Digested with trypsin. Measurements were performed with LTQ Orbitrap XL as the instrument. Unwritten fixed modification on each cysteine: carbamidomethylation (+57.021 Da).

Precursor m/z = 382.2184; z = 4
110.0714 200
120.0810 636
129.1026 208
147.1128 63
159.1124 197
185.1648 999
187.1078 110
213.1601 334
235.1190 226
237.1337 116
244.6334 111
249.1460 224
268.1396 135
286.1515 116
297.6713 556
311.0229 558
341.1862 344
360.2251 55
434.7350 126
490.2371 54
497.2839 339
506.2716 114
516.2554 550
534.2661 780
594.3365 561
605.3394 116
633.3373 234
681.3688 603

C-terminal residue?
Lysine (K).

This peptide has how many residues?
Residues: 13.

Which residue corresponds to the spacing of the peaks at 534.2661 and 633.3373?
Spacing 99.0712 -> valine (V), residue mass 99.0684.

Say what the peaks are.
{"y1+": 147.1128, "y3+": 360.2251, "y4+": 497.2839, "y4++": 249.1460, "y5+": 594.3365, "y5++": 297.6713, "y6+": 681.3688, "y6++": 341.1862, "b2+": 286.1515, "b4+": 534.2661, "b5+": 633.3373, "y1-H2O+": 129.1026, "b2-H2O+": 268.1396, "b4-H2O+": 516.2554, "a4+": 506.2716, "a5+": 605.3394, "int. VS-CO": 159.1124, "int. VL-CO": 185.1648, "int. VS": 187.1078, "int. VL": 213.1601, "int. PH": 235.1190, "int. HV": 237.1337, "imm(H)": 110.0714, "imm(F)": 120.0810}

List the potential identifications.
ERFTVLVSPHVNK, probability 99%

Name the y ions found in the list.
y1, y3, y4, y5 and y6.

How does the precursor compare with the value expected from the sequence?
Using the theoretical m/z of 382.2176, one obtains an error of +2.1 ppm.

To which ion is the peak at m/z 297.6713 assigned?
m/z 297.6713 = y5++; the last 5 residues (PHVNK), charge 2+.

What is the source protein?
Small ribosomal subunit protein uS10 (rpsJ, Q88QN6), residues 47 to 59.